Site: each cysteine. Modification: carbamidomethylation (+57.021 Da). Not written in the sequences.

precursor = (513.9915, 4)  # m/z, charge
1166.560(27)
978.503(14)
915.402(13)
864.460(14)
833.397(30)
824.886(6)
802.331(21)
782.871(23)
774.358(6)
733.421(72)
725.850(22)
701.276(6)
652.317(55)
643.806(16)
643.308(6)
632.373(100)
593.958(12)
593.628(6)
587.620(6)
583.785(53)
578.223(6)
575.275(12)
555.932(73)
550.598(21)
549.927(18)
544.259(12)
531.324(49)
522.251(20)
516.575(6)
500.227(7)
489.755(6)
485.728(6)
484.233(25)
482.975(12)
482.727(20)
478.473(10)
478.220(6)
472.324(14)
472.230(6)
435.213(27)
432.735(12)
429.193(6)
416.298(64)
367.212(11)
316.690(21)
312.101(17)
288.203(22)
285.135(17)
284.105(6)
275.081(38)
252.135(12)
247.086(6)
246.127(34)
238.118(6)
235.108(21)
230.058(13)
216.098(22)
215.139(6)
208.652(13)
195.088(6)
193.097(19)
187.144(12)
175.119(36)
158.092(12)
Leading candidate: NCLTNFHGMNMTTDKLR
Chance of being right: 99%
Mods: only the fixed ones
Formula: C84H137N27O27S3
Calculated monoisotopic mass: 2051.9339 Da
Precursor mass error: +1.4 ppm
Bonds covered: 14 of 16
Source protein: Small ribosomal subunit protein eS1 (v1g242621, A7S3J7)
Organism: Nematostella vectensis
Observed mass: 2051.937 Da
Fragment matches:
ion	m/z
y(1)-NH3	158.092
y(1)	175.119
int. LT-CO	187.144
int. HG	195.088
y(3)++	208.652
int. LT	215.139
int. TN	216.098
a(2)	247.086
b(2)	275.081
int. FH	285.135
y(2)	288.203
y(5)++	316.690
y(6)++	367.212
y(3)	416.298
y(7)++	432.735
y(11)+++	435.213
y(12)+++	484.233
y(8)++	489.755
int. TNFH	500.227
y(13)+++	522.251
y(4)	531.324
y(14)+++	555.932
y(10)-NH3++	575.275
y(10)++	583.785
y(15)+++	593.628
y(15)+++ isotope	593.958
y(5)	632.373
y(11)-H2O++	643.308
y(11)-NH3++	643.806
y(11)++	652.317
y(12)++	725.850
y(6)	733.421
y(13)-NH3++	774.358
y(13)++	782.871
y(14)-NH3++	824.886
y(14)++	833.397
y(7)	864.460
y(8)	978.503
y(10)	1166.560

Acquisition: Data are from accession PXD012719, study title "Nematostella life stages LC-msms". The sample was sourced from Nematostella vectensis. Protein cleavage by trypsin. Acquisition details: instrument Q Exactive, fragmentation HCD.